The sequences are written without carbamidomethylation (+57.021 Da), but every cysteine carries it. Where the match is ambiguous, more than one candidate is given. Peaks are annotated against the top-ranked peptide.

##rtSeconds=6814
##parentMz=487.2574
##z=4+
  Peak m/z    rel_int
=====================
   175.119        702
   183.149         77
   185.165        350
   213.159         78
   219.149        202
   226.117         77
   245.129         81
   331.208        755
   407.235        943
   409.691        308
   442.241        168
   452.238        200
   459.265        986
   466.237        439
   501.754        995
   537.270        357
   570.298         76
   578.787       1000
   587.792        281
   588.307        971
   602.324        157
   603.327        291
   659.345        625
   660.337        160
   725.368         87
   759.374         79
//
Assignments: 578.787 b11-H2O²⁺; 501.754 b9²⁺; 459.265 y4; 588.307 y5; 331.208 y3; 175.119 y1; 659.345 y6; 466.237 b8²⁺; 537.270 b10²⁺; 185.165 a2; 409.691 b7²⁺; 587.792 b11²⁺; 442.241 y4-NH3; 213.159 b2; 570.298 y5-H2O
Ranked matches:
1. VLTHHDDIAATLAEQGVR | confident
Formula: C83H136N26O28 | Share of listed intensity explained: 77% | Backbone bonds with an ion: 11 of 17 | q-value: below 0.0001 | Taxon: Pseudomonas putida | Neutral mass: 1945.000 Da | Order not shown by the fragments: V1-L2, T3-D7, G16-V17

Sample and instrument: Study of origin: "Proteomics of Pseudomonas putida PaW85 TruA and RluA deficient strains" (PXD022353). The biological material was derived from Pseudomonas putida KT2440. Sample details: strain: PaW85 (KT2440 isogenic); material: whole cells; genotype: wild type; medium: M9 glucose + casamino acids; time: mid-log phase. Protein cleavage by trypsin. The instrument was LTQ Orbitrap XL.